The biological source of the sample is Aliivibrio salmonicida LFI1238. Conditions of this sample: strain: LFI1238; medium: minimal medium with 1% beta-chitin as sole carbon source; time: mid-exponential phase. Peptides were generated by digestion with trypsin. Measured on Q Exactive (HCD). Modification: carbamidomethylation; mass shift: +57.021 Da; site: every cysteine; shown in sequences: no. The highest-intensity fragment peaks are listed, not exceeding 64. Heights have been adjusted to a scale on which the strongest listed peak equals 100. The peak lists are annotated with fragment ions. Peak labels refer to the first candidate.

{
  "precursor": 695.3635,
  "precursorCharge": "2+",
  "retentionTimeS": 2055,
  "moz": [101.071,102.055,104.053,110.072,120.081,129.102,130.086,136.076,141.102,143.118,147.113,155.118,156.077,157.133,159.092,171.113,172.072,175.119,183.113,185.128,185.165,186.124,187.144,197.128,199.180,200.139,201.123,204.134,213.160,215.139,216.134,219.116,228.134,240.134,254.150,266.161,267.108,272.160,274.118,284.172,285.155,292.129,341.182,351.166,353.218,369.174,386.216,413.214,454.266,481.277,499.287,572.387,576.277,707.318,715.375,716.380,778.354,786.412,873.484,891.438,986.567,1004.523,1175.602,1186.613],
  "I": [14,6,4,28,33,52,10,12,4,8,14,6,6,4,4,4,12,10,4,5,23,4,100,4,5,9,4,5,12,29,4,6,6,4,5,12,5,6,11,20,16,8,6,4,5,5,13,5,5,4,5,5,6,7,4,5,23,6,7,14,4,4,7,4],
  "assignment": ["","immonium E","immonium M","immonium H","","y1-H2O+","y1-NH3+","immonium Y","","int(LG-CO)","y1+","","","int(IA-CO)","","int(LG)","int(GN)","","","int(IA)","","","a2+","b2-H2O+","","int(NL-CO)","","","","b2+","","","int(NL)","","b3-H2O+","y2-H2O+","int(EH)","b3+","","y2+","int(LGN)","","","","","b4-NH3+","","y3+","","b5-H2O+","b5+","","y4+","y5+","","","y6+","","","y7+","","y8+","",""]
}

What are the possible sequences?
TLGNLIAMYEHK
Reliability: 99%

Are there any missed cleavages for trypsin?
Count: 0.

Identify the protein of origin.
Glucose-6-phosphate isomerase (pgi, B6ELK8), residues 482 to 493.

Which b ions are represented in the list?
b2, b3 and b5.

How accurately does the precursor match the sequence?
Theoretical m/z = 695.3634, thus error = +0.2 ppm.